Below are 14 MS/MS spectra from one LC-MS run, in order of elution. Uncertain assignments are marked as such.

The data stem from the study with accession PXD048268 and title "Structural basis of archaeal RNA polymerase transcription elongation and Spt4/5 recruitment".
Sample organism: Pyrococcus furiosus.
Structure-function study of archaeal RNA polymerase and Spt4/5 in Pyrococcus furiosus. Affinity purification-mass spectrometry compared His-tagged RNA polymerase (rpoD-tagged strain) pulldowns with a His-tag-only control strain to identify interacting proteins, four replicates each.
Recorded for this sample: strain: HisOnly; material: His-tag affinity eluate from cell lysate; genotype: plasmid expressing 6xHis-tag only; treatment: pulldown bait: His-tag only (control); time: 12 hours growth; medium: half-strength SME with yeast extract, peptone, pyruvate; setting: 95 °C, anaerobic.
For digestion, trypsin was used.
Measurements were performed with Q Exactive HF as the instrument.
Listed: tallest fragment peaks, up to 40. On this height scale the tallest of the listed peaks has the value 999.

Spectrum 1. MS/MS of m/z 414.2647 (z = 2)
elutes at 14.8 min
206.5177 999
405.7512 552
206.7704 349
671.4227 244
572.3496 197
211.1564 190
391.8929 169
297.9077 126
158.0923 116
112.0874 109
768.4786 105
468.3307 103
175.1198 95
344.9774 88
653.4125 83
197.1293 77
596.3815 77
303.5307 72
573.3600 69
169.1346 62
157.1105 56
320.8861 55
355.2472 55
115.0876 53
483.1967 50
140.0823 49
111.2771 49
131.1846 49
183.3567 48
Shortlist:
#1 RVVLQGR, 0.99
Calculated mass: 826.5137 Da | Error: +1.4 ppm | Share of listed intensity explained: 37% | Cleavages seen: 5 of 6 | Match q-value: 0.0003 | Taxon: Pyrococcus furiosus | Residues whose order the peaks leave open: Q5-G6
Interpreted peaks: {"175.1198": "y1", "572.3496": "y5", "671.4227": "y6", "355.2472": "b3", "468.3307": "b4", "653.4125": "b6", "157.1105": "y1-18", "158.0923": "y1-17", "405.7512": "p-17^2", "112.0874": "imm R-17"}

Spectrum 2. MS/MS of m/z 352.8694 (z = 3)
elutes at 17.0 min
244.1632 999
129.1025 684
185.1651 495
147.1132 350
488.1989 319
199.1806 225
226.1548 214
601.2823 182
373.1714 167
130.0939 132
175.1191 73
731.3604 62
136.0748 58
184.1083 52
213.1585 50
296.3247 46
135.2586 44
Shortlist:
#1 VLIDKEDPK, 0.99
Calculated mass: 1055.5863 Da | Error: +0.1 ppm | Share of listed intensity explained: 80% | Cleavages seen: 4 of 8 | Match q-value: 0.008 | Taxon: Pyrococcus furiosus | Residues whose order the peaks leave open: V1-L2, D4-D7
Interpreted peaks: {"147.1132": "y1", "244.1632": "y2", "731.3604": "y6", "213.1585": "b2", "129.1025": "y1-18", "226.1548": "y2-18", "185.1651": "a2", "373.1714": "DKE internal", "488.1989": "DKED internal"}

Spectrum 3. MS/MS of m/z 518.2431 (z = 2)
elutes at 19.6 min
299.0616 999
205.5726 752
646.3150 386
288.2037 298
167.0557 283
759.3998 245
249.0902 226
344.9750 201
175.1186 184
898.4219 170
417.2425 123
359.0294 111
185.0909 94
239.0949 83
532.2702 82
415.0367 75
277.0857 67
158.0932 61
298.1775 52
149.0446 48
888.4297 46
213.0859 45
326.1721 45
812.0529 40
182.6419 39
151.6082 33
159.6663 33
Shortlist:
#1 M[+15.9949]EINDEIR, 0.99
Calculated mass: 1034.4703 Da | Error: +1.3 ppm | Share of listed intensity explained: 37% | Cleavages seen: 7 of 7 | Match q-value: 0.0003 | Taxon: Pyrococcus furiosus | Residues whose order the peaks leave open: none
Interpreted peaks: {"175.1186": "y1", "288.2037": "y2", "417.2425": "y3", "532.2702": "y4", "646.3150": "y5", "759.3998": "y6", "888.4297": "y7", "277.0857": "b2", "158.0932": "y1-17", "213.0859": "b2-64", "326.1721": "b3-64", "249.0902": "a2"}

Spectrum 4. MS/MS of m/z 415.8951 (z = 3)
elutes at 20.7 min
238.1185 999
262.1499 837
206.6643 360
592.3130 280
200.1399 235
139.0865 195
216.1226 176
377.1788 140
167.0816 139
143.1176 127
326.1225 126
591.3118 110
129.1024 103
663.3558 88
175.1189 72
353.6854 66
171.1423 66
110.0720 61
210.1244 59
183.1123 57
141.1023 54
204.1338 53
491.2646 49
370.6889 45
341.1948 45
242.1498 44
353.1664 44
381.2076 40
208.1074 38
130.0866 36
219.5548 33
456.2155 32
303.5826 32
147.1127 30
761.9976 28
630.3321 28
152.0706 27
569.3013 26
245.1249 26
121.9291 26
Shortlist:
#1 NIGIAAHIDHGK, 0.90
Calculated mass: 1244.6626 Da | Error: +0.7 ppm | Share of listed intensity explained: 16% | Cleavages seen: 6 of 11 | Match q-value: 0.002 | Taxon: Pyrococcus furiosus | Residues whose order the peaks leave open: N1-A6
Interpreted peaks: {"147.1127": "y1", "204.1338": "y2", "341.1948": "y3", "456.2155": "y4", "569.3013": "y5", "353.6854": "y6^2", "129.1024": "y1-18", "130.0866": "y1-17", "210.1244": "b2-18", "381.2076": "b4-17", "200.1399": "a2", "110.0720": "imm H"}

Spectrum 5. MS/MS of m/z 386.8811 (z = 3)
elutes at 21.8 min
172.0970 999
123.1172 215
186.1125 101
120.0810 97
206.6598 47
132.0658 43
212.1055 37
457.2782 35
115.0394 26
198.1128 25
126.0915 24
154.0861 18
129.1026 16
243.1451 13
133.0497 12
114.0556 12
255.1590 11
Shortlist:
#1 NKTPNFPNVK, 0.60
Interpreted peaks: {"457.2782": "y4", "243.1451": "b2", "129.1026": "y1-18", "120.0810": "imm F"}

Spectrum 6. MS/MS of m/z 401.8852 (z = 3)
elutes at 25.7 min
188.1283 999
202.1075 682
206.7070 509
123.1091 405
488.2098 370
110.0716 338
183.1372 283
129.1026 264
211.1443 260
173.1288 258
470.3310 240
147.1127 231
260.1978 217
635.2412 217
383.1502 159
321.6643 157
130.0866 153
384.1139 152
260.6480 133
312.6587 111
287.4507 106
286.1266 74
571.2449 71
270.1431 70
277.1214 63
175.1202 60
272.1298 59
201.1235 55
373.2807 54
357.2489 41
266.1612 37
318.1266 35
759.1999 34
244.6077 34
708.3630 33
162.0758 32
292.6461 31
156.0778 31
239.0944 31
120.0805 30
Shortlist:
#1 SREDM[+15.9949]VPLLK, 0.99
Calculated mass: 1202.6329 Da | Error: +0.7 ppm | Share of listed intensity explained: 27% | Cleavages seen: 6 of 9 | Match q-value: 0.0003 | Taxon: Pyrococcus furiosus | Residues whose order the peaks leave open: S1-D4
Interpreted peaks: {"147.1127": "y1", "260.1978": "y2", "373.2807": "y3", "470.3310": "y4", "488.2098": "b4", "244.6077": "b4^2", "635.2412": "b5", "318.1266": "b5^2", "129.1026": "y1-18", "130.0866": "y1-17", "571.2449": "b5-64"}

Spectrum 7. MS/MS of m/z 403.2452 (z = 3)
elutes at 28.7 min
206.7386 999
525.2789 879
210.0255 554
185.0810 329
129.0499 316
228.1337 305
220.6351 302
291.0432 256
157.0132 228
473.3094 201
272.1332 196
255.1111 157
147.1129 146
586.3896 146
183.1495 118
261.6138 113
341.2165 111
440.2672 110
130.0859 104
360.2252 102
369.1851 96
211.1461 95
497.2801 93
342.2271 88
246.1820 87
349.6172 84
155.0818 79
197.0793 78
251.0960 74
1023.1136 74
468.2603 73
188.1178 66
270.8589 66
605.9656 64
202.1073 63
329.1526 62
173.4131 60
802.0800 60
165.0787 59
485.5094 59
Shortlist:
#1 DRPVGPLINVK, 0.99
Calculated mass: 1206.7085 Da | Error: +4.4 ppm | Share of listed intensity explained: 33% | Cleavages seen: 9 of 10 | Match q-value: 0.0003 | Taxon: Pyrococcus furiosus | Residues whose order the peaks leave open: D1-R2
Interpreted peaks: {"147.1129": "y1", "246.1820": "y2", "360.2252": "y3", "473.3094": "y4", "586.3896": "y5", "342.2271": "y6^2", "272.1332": "b2", "369.1851": "b3", "468.2603": "b4", "525.2789": "b5", "130.0859": "y1-17", "255.1111": "b2-17", "341.2165": "LIN internal"}

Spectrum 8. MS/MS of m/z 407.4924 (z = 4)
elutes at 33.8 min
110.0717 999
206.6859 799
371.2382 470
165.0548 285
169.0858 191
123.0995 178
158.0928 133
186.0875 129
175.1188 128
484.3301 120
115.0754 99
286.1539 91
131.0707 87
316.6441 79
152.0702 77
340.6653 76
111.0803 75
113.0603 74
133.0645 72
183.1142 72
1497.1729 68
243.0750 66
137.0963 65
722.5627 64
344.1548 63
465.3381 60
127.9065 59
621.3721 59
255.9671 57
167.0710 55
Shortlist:
#1 INAIHSVISAHLPVR, 0.90
Calculated mass: 1625.9366 Da | Error: +2.4 ppm | Share of listed intensity explained: 39% | Cleavages seen: 4 of 14 | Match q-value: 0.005 | Taxon: Pyrococcus furiosus | Residues whose order the peaks leave open: I1-A10, P13-V14
Interpreted peaks: {"175.1188": "y1", "371.2382": "y3", "484.3301": "y4", "621.3721": "y5", "158.0928": "y1-17", "110.0717": "imm H"}

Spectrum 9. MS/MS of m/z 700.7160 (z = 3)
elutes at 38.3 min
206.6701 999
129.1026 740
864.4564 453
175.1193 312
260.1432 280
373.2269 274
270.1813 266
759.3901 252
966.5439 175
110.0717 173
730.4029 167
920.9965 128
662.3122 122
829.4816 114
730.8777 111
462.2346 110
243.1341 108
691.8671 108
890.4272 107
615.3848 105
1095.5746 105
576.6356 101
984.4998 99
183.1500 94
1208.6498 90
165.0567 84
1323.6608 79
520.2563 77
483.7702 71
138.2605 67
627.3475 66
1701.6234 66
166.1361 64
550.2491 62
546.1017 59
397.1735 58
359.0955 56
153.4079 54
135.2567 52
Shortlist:
#1 MKLPLGHDLEHVDVELVR, 0.99
Calculated mass: 2099.1197 Da | Error: +3.1 ppm | Share of listed intensity explained: 45% | Cleavages seen: 11 of 17 | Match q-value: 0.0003 | Taxon: Pyrococcus furiosus | Residues whose order the peaks leave open: M1-K2, P4-L5, H7-D8, V14-V17
Interpreted peaks: {"175.1193": "y1", "615.3848": "y5", "730.4029": "y6", "829.4816": "y7", "966.5439": "y8", "483.7702": "y8^2", "1095.5746": "y9", "1208.6498": "y10", "730.8777": "y12^2", "759.3901": "y13^2", "864.4564": "y15^2", "920.9965": "y16^2", "260.1432": "b2", "373.2269": "b3", "243.1341": "LE internal", "110.0717": "imm H"}

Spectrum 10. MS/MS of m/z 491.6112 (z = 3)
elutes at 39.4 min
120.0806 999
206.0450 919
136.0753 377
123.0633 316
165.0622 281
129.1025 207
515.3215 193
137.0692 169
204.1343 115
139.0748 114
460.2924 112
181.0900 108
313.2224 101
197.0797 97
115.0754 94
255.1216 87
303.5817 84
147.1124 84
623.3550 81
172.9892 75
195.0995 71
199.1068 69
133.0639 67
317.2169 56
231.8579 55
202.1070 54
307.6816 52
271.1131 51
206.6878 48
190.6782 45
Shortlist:
#1 KALFYFSTPTIGK, 0.99
Calculated mass: 1471.8075 Da | Error: +2.9 ppm | Share of listed intensity explained: 46% | Cleavages seen: 7 of 12 | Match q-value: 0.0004 | Taxon: Pyrococcus furiosus | Residues whose order the peaks leave open: K1-L3, F6-T8, P9-T10
Interpreted peaks: {"147.1124": "y1", "204.1343": "y2", "317.2169": "y3", "515.3215": "y5", "313.2224": "b3", "460.2924": "b4", "623.3550": "b5", "129.1025": "y1-18", "199.1068": "TP internal", "120.0806": "imm F", "136.0753": "imm Y"}

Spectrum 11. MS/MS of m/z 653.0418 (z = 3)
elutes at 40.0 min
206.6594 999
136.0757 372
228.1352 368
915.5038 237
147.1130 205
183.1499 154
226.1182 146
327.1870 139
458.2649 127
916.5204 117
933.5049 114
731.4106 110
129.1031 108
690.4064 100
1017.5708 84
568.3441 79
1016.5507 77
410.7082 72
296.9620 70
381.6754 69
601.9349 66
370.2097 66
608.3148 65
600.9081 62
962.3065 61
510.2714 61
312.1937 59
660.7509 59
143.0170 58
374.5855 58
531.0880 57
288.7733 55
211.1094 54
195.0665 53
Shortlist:
#1 VQVVAAYPITPQTSIIEK, 0.90
Calculated mass: 1956.0932 Da | Error: +5.3 ppm | Share of listed intensity explained: 41% | Cleavages seen: 7 of 17 | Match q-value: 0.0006 | Taxon: Pyrococcus furiosus | Residues whose order the peaks leave open: V1-Q2, V3-A6, P8-I9, P11-Q12, T13-E17
Interpreted peaks: {"147.1130": "y1", "690.4064": "y6", "915.5038": "y8", "458.2649": "y8^2", "1016.5507": "y9", "228.1352": "b2", "568.3441": "b6", "731.4106": "b7", "129.1031": "y1-18", "211.1094": "b2-17", "312.1937": "PIT internal", "136.0757": "imm Y"}

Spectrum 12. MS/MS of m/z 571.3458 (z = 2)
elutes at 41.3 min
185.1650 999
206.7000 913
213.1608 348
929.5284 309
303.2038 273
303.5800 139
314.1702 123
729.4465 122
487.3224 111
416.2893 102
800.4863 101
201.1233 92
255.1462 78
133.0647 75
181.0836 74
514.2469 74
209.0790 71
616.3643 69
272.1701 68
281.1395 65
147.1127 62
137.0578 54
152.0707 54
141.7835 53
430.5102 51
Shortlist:
#1 LVEALEALGVK, 0.99
Calculated mass: 1140.6754 Da | Error: +1.4 ppm | Share of listed intensity explained: 58% | Cleavages seen: 8 of 10 | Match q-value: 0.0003 | Taxon: Pyrococcus furiosus | Residues whose order the peaks leave open: L1-V2, G9-V10
Interpreted peaks: {"147.1127": "y1", "303.2038": "y3", "416.2893": "y4", "487.3224": "y5", "616.3643": "y6", "729.4465": "y7", "800.4863": "y8", "929.5284": "y9", "213.1608": "b2", "185.1650": "a2", "314.1702": "EAL internal"}

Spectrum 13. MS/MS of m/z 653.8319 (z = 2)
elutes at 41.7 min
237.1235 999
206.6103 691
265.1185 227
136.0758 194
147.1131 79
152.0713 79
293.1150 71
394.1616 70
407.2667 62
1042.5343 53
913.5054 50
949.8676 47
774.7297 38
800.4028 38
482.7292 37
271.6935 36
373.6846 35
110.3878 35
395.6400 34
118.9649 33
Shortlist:
#1 TYELTYEFLK, 0.90
Calculated mass: 1305.6493 Da | Error: -0.0 ppm | Share of listed intensity explained: 60% | Cleavages seen: 4 of 9 | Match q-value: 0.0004 | Taxon: Pyrococcus furiosus | Residues whose order the peaks leave open: T1-Y2, L4-E7, F8-L9
Interpreted peaks: {"147.1131": "y1", "407.2667": "y3", "913.5054": "y7", "265.1185": "b2", "394.1616": "b3", "237.1235": "a2", "293.1150": "YE internal", "136.0758": "imm Y"}

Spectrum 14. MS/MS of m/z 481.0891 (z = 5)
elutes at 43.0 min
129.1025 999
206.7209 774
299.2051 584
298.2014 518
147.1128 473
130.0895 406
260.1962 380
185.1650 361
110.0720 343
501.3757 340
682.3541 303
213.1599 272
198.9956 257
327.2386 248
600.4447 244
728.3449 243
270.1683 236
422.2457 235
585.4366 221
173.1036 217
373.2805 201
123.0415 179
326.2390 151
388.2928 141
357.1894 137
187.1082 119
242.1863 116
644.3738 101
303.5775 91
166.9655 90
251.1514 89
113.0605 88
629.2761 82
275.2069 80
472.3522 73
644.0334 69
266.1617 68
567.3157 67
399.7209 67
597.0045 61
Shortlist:
#1 AERPLDVIHKSLDKDVLVILK, 0.90
Calculated mass: 2400.4104 Da | Error: -0.5 ppm | Share of listed intensity explained: 35% | Cleavages seen: 7 of 20 | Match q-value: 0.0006 | Taxon: Pyrococcus furiosus | Residues whose order the peaks leave open: A1-R3, P4-D6, V7-V16
Interpreted peaks: {"147.1128": "y1", "260.1962": "y2", "373.2805": "y3", "472.3522": "y4", "585.4366": "y5", "357.1894": "b3", "682.3541": "b6", "644.0334": "b17^3", "129.1025": "y1-18", "242.1863": "y2-18", "110.0720": "imm H", "644.3738": "b17^3 isotope"}